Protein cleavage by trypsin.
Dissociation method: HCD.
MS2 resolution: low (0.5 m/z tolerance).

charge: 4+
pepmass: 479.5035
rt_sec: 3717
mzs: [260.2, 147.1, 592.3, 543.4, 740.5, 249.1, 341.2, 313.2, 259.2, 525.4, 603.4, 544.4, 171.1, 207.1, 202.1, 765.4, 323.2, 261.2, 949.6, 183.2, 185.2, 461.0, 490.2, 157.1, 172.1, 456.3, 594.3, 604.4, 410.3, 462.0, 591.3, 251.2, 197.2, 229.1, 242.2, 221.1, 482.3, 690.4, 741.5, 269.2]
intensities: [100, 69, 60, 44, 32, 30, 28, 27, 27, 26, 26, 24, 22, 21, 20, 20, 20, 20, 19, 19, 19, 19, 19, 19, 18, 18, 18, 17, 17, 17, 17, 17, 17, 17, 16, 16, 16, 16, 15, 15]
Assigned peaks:
y(1)	147.1
y(2)	260.2
y(4)	490.2
y(5)	603.4
y(6)	740.5
b(3)	341.2
b(3)++	171.1
b(4)	456.3
b(5)	543.4
b(6)	690.4
y(2)-H2O	242.2
y(8)-H2O	949.6
a(3)	313.2
b(3)-H2O or y(8)+++	323.2
y(6) 13C	741.5
Call: KVLDSFSNGVQHLDDLK
Estimated probability: 99%
Chemical formula: C84H135N23O28; Monoisotopic mass: 1913.9847 Da; Matched intensity: 47%; Order taken from the database: K1-L3, S7-Q11